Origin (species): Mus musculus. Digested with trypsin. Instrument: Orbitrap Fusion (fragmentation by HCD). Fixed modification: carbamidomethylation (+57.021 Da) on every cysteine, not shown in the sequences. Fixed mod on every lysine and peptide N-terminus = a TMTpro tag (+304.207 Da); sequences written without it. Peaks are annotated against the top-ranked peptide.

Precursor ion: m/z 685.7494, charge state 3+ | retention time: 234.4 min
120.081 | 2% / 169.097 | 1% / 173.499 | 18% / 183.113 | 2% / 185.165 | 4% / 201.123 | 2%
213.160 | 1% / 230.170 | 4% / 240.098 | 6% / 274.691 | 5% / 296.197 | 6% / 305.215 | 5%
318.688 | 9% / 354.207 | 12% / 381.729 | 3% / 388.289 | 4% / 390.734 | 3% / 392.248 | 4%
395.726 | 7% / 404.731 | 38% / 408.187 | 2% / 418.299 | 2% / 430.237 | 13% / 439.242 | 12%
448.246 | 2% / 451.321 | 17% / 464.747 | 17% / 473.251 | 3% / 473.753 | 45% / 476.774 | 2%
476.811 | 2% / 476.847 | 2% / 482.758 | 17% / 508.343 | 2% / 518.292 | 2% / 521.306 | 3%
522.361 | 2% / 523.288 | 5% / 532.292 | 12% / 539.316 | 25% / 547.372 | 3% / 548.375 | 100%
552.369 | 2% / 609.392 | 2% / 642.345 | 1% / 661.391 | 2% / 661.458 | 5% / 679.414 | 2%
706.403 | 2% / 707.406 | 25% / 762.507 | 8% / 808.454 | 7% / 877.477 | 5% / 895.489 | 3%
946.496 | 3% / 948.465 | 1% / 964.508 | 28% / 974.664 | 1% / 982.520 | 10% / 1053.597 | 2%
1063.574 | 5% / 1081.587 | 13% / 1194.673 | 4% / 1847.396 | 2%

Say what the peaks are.
y2 = 548.38 | b7-H2O = 964.51 | b2 = 539.32 | b4 = 707.41 | y1 = 451.32 | b8 = 1081.59 | b7 = 982.52 | y4 = 762.51 | b5 = 808.45 | b8-H2O = 1063.57 | y3 = 661.46 | tag ion = 305.22 | y2 2+ = 274.69 | b6-H2O = 877.48 | b1 = 392.25 | int(VL-CO) = 185.17 | b9 = 1194.67 | b6 = 895.49 | b2-H2O = 521.31 | a4 = 679.41 | int(VT) = 201.12 | imm. F = 120.08 | int(VT-H2O) = 183.11 | a8 = 1053.60 | int(PA) = 169.10 | y6 = 974.66 | int(VL) = 213.16

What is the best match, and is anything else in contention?
1. SFPATSSVLVTLPK (prob. 0.99)

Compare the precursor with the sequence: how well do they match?
The calculated m/z equals 685.7497; accordingly, the error equals -0.4 ppm.

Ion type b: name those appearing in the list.
b1, b2, b4, b5, b6, b7, b8 and b9.